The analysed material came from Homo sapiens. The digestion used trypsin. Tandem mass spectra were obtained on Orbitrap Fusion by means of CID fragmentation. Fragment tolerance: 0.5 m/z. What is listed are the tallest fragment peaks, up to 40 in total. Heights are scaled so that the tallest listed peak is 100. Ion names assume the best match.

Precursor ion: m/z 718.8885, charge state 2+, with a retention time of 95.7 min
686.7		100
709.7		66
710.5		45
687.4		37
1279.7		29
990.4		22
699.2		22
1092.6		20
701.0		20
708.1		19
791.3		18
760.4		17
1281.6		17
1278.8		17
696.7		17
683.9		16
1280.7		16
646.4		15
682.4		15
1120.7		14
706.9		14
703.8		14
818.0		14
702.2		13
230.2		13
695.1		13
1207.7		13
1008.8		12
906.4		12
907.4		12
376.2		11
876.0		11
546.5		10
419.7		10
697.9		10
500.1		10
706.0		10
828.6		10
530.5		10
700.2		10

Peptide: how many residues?
A total of 11 residues.

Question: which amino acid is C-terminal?
R, that is, arginine.

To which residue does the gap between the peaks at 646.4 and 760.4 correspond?
The observed gap, 114.0, agrees with the residue mass of asparagine (N), 114.0.

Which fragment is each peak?
b4: 646.4
prec-H2O²⁺: 709.7
b5: 760.4
b6: 907.4
b8: 1092.6
y10: 1120.7

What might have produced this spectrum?
[TMT6plex]-STVENFGQLGR
Chance of being right: 99%

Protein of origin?
Nucleolar pre-ribosomal-associated protein 1 (URB1, O60287), residues 937 to 947.

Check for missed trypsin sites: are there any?
None.